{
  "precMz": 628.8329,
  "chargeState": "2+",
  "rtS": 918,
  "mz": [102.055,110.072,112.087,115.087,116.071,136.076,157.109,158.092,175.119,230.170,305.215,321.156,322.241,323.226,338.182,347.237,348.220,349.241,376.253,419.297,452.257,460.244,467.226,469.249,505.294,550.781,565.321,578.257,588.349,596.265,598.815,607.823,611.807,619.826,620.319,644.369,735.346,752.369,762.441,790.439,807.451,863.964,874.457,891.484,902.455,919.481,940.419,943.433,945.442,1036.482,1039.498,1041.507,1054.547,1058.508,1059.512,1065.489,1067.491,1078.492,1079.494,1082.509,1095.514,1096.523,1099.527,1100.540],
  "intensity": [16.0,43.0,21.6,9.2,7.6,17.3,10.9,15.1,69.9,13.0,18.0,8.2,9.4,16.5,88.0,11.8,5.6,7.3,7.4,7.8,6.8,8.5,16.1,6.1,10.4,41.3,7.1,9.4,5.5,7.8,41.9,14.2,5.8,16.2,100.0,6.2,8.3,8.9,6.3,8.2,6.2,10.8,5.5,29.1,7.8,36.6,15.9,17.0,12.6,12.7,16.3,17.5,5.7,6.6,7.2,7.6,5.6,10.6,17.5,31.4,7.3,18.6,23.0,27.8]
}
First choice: [TMTpro]-AEREEYR
Probability: 99%
Formula: C47[13C]7H86N14[15N]2O18
Monoisotopic mass: 1255.6482 Da
Precursor mass error: +2.5 ppm
Matched intensity: 50%
Protein match: LIM and calponin homology domains-containing protein 1 (LIMCH1, Q9UPQ0)
Residues: 289-295
Species: Homo sapiens
Peak annotations: immonium E = 102.055, immonium R-NH3 = 112.087, immonium Y = 136.076, y(1)-H2O = 157.109, y(1)-NH3 = 158.092, y(1) = 175.119, cleaved tag = 305.215, y(2)-NH3 = 321.156, y(2) = 338.182, b(1) = 376.253, b(5) 2+ = 460.244, y(3) = 467.226, b(2) = 505.294, y(4)-H2O = 578.257, y(4) = 596.265, p-H2O 2+ = 619.826, p-NH3 2+ = 620.319, b(3)-NH3 = 644.369, y(5)-NH3 = 735.346, y(5) = 752.369, a(4) = 762.441, b(4) = 790.439, a(5) = 891.484, b(5)-NH3 = 902.455, b(5) = 919.481

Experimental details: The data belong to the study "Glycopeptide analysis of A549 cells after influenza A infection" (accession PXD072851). Conditions of this sample: organism: Homo sapiens; influenza A virus; strain: A549; material: cells; fraction: F14. The protein sample was treated with trypsin for digestion. Acquired with HCD fragmentation.